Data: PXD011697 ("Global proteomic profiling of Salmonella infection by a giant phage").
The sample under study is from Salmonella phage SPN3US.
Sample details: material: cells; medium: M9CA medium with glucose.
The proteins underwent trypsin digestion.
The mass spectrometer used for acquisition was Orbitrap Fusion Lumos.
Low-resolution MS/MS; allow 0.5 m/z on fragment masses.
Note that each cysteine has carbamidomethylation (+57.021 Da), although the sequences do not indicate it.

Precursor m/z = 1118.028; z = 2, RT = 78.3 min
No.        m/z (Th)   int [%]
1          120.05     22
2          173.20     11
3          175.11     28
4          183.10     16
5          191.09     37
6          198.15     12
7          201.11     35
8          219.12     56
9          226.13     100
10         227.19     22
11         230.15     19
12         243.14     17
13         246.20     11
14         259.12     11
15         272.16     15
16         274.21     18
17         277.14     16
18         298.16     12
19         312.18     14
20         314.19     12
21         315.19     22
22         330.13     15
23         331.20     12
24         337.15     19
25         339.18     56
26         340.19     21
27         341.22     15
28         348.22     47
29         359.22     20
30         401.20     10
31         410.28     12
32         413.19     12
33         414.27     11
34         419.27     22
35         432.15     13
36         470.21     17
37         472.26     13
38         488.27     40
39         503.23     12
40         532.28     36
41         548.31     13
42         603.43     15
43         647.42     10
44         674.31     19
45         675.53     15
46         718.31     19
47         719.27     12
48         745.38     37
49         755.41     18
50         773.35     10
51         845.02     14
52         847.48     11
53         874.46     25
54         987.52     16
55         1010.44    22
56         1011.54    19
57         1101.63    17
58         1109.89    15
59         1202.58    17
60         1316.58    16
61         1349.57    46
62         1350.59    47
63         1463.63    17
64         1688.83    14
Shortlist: {"AFEAEPQLPEIYEADEEVR": 0.99}
Modified residues: none; Monoisotopic mass: 2234.0379 Da; Cleavages seen: 13 of 18; Order not fixed by the main ion series: A1-F2, P6-Q7, P9-I11
Peak identities:
175.11: y1
274.21: y2
532.28: y4
647.42: y5
718.31: y6
847.48: y7
1010.44: y8
1349.57: y11
219.12: b2
348.22: b3
419.27: b4
548.31: b5
773.35: b7
201.11: b2-H2O
330.13: b3-H2O
401.20: b4-H2O
755.41: b7-H2O
191.09: a2
745.38: a7
120.05: Imm-F
1350.59: y11 M+1